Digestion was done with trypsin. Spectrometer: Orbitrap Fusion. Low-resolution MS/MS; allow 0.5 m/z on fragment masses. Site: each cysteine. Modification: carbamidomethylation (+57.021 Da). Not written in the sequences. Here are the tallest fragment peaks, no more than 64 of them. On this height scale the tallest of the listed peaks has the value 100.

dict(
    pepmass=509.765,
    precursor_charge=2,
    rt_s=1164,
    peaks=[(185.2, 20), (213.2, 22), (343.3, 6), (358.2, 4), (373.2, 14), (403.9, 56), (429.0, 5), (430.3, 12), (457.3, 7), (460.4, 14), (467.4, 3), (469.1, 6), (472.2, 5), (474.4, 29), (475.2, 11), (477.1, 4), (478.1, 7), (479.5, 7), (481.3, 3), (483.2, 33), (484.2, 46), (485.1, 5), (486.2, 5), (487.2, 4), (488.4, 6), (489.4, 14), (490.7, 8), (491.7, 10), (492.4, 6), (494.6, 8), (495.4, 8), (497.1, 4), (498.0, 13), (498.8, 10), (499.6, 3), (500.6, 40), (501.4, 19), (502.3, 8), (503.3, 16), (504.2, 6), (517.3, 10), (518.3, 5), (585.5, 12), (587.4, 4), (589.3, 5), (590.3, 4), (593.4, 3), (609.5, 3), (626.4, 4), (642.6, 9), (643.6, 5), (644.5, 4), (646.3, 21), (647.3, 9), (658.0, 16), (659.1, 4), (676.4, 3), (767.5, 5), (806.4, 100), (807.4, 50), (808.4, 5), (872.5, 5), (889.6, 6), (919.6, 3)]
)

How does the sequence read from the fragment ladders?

Precursor record: m/z 509.765 | charge 2+ | neutral mass 1017.515 Da.

y series, read from the C-terminus, starting from water plus a proton (19.018):
y(n) 343.3: +324.3 = a gap, not read here
y(n) 430.3: +87.0 = S
y(n) 517.3: +87.0 = S
y(n) 646.3: +129.0 = E
y(n) 806.4: +160.1 = C(+57.02)
y(n) 919.6: +113.2 = L/I
Last y ion to whole peptide (MH+): 98.9 = V

b ladder as read from the N-terminus, with a proton (1.007) as the base:
b2 213.2: +212.2 = a gap that could be D + P, or L/I + V
b3 373.2: +160.0 = C(+57.02)
b5 589.3: +216.1 = a gap that could be D + T, or E + S
b6 676.4: +87.1 = S
b8 872.5: +196.1 = a gap that could be P + V
Beyond the last b ion, up to the whole peptide (MH+, less water): 128.0 = K/Q

Sequence with mass gaps: VLCESS<196.1>(K/Q). Mass does not tell L from I, so L stands for either.

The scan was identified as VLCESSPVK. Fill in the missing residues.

PV weighs 196.121, for the gap of 196.1.
Its calculated mass is 1017.516 Da, and the precursor gives 1017.515.

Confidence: 0.99
Peak assignments:
185.2 → a2
213.2 → b2
343.3 → y3
373.2 → b3
403.9 → y7^2+
430.3 → y4
460.4 → y8^2+
484.2 → b4-18
485.1 → b4-18 13C
500.6 → parent-18^2+
517.3 → y5
589.3 → b5
646.3 → y6
647.3 → y6 13C
676.4 → b6
806.4 → y7
807.4 → y7 13C
872.5 → b8
919.6 → y8